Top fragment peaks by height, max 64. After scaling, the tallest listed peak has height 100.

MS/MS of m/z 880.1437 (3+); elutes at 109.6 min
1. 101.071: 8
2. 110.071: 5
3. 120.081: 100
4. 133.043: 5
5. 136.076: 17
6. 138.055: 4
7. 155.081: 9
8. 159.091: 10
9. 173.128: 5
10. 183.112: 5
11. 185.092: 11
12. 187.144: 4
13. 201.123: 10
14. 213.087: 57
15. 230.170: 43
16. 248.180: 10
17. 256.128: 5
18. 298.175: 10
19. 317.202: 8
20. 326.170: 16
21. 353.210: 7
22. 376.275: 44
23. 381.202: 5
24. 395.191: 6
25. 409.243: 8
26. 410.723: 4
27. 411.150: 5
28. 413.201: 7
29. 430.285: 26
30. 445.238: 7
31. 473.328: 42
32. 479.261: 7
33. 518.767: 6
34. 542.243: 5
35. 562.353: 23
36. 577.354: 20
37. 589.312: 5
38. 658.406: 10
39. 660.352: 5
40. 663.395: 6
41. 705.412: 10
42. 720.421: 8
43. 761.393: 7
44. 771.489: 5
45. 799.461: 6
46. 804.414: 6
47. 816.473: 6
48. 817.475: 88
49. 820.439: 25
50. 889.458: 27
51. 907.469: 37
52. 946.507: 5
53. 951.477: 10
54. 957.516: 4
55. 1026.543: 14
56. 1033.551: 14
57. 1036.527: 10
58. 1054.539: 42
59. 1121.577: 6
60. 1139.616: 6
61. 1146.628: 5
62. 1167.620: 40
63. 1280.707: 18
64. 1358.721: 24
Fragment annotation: 120.081: imm(F), 817.475: y5, 213.087: int. PD, 376.275: y1, 230.170: intact tag, 1054.539: b7, 1167.620: b8, 907.469: b6, 889.458: b6-H2O, 430.285: b2, 820.439: b5, 1358.721: y10, 562.353: y2, 577.354: b3, 1280.707: b9, 326.170: int. IPD, 1033.551: y7, 1026.543: a7, 185.092: int. PD-CO, 201.123: int. IS, 705.412: b4, 159.091: imm(W), 1036.527: b7-H2O, 155.081: int. PG, 720.421: y4, 317.202: b1, 409.243: y5++, 101.071: imm(Q), 413.201: int. PDIS, 799.461: y5-H2O, 663.395: y3, 173.128: int. IS-CO, 542.243: int. PDISE, 256.128: int. PGT, 183.112: int. IS-H2O, 1146.628: y8
Best match: [TMT6plex]-SIFQDSFLIPDISEPGTWK[TMT6plex] - 99%
Intensity explained: 78% | Bonds covered: 16 of 18 | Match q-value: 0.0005 | Precursor neutral mass: 2637.409 Da | Peptide ends: one end was not made by the enzyme

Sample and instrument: Sample origin: Bos taurus. Cleaved with trypsin. MS/MS acquired on Q Exactive Plus.